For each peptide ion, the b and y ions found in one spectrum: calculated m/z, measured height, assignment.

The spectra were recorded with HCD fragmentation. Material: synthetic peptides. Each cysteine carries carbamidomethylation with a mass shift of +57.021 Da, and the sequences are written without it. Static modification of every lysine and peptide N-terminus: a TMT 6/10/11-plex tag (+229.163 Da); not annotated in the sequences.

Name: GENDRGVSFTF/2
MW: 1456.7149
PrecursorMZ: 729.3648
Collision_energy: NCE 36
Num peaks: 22
166.086 256 y(1)
267.134 476 y(2)
287.192 139 b(1)
401.206 314 b(5)++
414.202 35 y(3)
416.234 256 b(2)
429.717 139 b(6)++
479.251 70 b(7)++
522.767 267 b(8)++
530.277 232 b(3)
596.301 267 b(9)++
645.304 999 b(4)
646.825 325 b(10)++
801.405 70 b(5)
813.425 779 y(7)
858.427 23 b(6)
928.452 81 y(8)
957.495 35 b(7)
1042.495 174 y(9)
1044.527 81 b(8)
1171.538 46 y(10)
1191.596 46 b(9)

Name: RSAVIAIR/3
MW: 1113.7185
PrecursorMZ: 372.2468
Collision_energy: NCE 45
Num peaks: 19
175.119 999 y(1)
193.639 270 b(1)++
236.666 20 y(4)++
237.155 120 b(2)++
272.674 150 b(3)++
288.203 100 y(2)
321.719 60 y(6)++
322.208 120 b(4)++
359.240 220 y(3)
365.235 170 y(7)++
378.750 50 b(5)++
386.271 40 b(1)
472.324 170 y(4)
544.340 100 b(3)
571.393 50 y(5)
642.430 60 y(6)
643.409 150 b(4)
729.462 60 y(7)
756.493 30 b(5)

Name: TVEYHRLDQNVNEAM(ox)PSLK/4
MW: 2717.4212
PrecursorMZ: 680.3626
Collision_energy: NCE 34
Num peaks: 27
331.218 20 b(1)
337.226 310 y(4)++
376.276 250 y(1)
410.744 60 y(5)++
430.286 10 b(2)
457.912 20 b(9)+++
489.360 190 y(2)
495.926 150 b(10)+++
508.280 20 b(6)++
528.949 60 b(11)+++
559.329 40 b(3)
564.822 10 b(7)++
566.964 170 b(12)+++
576.392 200 y(3)
609.978 270 b(13)+++
622.335 130 b(8)++
633.657 50 b(14)+++
673.445 999 y(4)
686.365 70 b(9)++
722.392 10 b(4)
743.386 310 b(10)++
792.920 250 b(11)++
820.480 40 y(5)
849.942 180 b(12)++
914.463 270 b(13)++
949.982 210 b(14)++
1023.499 50 b(15)++

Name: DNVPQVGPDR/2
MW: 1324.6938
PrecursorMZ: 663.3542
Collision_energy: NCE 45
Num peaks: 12
175.119 999 y(1)
290.146 20 y(2)
345.197 569 b(1)
387.199 70 y(3)
444.220 150 y(4)
459.240 999 b(2)
543.289 80 y(5)
558.308 619 b(3)
768.400 180 y(7)
783.420 110 b(5)
867.468 30 y(8)
981.511 50 y(9)

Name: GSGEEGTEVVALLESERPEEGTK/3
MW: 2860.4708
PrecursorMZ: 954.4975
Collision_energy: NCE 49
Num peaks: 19
287.192 400 b(1)
374.224 290 b(2)
376.276 410 y(1)
431.245 310 b(3)
477.323 130 y(2)
534.345 320 y(3)
560.288 779 b(4)
631.333 40 y(9)++
663.387 150 y(4)
689.330 440 b(5)
746.352 380 b(6)
792.430 40 y(5)
847.399 360 b(7)
889.483 370 y(6)
976.442 999 b(8)
1075.510 310 b(9)
1174.579 150 b(10)
1245.616 110 b(11)
1261.659 40 y(9)

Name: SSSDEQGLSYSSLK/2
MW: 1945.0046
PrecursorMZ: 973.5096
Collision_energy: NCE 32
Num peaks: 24
317.202 230 b(1)
376.276 909 y(1)
404.234 110 b(2)
489.360 240 y(2)
491.266 130 b(3)
576.392 330 y(3)
606.293 999 b(4)
663.424 420 y(4)
735.336 340 b(5)
826.487 250 y(5)
863.394 400 b(6)
913.519 549 y(6)
920.416 370 b(7)
1026.603 110 y(7)
1033.500 380 b(8)
1083.625 350 y(8)
1120.532 270 b(9)
1211.683 250 y(9)
1283.595 110 b(10)
1340.726 390 y(10)
1370.627 110 b(11)
1457.659 120 b(12)
1570.743 130 b(13)
1629.817 70 y(13)